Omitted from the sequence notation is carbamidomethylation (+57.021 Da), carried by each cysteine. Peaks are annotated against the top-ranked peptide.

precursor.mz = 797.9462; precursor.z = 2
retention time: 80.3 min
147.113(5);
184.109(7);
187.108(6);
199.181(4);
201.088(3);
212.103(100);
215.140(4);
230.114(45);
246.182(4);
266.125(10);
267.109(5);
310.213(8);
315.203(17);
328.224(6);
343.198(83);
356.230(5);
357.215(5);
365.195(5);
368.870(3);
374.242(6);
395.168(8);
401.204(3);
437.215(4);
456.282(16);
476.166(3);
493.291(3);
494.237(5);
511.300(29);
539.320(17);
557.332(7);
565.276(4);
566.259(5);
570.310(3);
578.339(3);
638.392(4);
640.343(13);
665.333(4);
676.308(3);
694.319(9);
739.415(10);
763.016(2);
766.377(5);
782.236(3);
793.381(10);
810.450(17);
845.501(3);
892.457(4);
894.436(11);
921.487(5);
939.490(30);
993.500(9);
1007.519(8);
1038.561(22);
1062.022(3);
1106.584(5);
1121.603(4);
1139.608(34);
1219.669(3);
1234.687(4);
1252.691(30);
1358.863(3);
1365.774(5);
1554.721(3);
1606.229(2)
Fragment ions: 147.11: y1, 246.18: y2, 374.24: y3, 511.30: y4, 640.34: y5, 739.42: y6, 810.45: y7, 939.49: y8, 1038.56: y9, 1139.61: y10, 570.31: y10^2+, 1252.69: y11, 1365.77: y12, 230.11: b2, 343.20: b3, 456.28: b4, 557.33: b5, 356.23: y3-H2O, 357.22: y3-NH3, 493.29: y4-H2O, 921.49: y8-H2O, 1121.60: y10-H2O, 1234.69: y11-H2O, 212.10: b2-H2O, 539.32: b5-H2O, 638.39: b6-H2O, 315.20: a3, 201.09: int. EA, 215.14: int. LT, 266.13: int. HQ, 267.11: int. EH, 310.21: int. ILT-H2O, 328.22: int. ILT, 365.20: int. HQV, 395.17: int. EHQ, 401.20: int. TVEA, 437.22: int. AVEH, 494.24: int. VEHQ
Assignment: [Carbamyl]-SVILTVEAVEHQVK
Confidence in the match: almost certain, 99%
Modified residues: carbamylation on the N-terminus | Precursor mass error: +3.3 ppm | Intensity explained: 82% | From protein: Titin (TTN, Q8WZ42) | Organism: Homo sapiens | Precursor neutral mass: 1593.878 Da | Residues the ladder does not order: S1-V2

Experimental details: Sample from Homo sapiens. Ions fragmented via HCD.